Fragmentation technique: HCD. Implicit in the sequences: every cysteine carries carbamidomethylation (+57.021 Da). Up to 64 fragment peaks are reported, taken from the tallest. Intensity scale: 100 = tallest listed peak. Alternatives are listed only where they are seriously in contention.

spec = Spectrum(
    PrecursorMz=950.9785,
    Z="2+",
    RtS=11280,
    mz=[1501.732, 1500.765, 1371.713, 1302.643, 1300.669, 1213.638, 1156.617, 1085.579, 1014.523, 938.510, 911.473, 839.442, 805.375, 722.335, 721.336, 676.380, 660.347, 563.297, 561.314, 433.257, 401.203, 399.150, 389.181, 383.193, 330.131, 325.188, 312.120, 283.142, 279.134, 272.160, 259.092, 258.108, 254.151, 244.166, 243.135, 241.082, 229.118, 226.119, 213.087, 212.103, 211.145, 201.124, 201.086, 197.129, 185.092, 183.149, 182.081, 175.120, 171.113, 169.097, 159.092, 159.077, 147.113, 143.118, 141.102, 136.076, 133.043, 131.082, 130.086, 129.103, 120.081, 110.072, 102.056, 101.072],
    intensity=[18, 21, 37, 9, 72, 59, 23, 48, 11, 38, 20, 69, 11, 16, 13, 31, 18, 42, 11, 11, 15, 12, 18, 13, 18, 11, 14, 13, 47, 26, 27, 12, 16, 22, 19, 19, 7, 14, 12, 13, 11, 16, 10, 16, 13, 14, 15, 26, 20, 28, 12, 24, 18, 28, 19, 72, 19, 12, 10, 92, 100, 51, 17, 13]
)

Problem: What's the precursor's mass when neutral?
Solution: The value is 1899.942 Da, the product of (m/z − 1.00728) and 2.

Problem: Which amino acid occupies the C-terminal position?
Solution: Tyrosine (Y)

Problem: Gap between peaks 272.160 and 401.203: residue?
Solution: Observed difference: 129.043. Matching residue: glutamate (E). Residue mass: 129.043.

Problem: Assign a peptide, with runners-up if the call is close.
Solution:
1) TGIEEASGAFVYLRQPY 99%

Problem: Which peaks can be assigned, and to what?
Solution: 182.081 y1+, 279.134 y2+, 563.297 y4+, 676.380 y5+, 839.442 y6+, 938.510 y7+, 1085.579 y8+, 1156.617 y9+, 1213.638 y10+, 1300.669 y11+, 1371.713 y12+, 1500.765 y13+, 159.077 b2+, 272.160 b3+, 401.203 b4+, 389.181 y3-H2O+, 254.151 b3-H2O+, 383.193 b4-H2O+, 131.082 a2+, 244.166 a3+, 143.118 internal GI-CO, 171.113 internal GI, 201.086 internal EA, 226.119 internal QP, 241.082 internal EE-H2O, 243.135 internal IE, 259.092 internal EE, 312.120 internal EEA-H2O, 330.131 internal EEA, 433.257 internal YLR, 561.314 internal YLRQ, 101.072 Q immonium, 102.056 E immonium, 120.081 F immonium, 136.076 Y immonium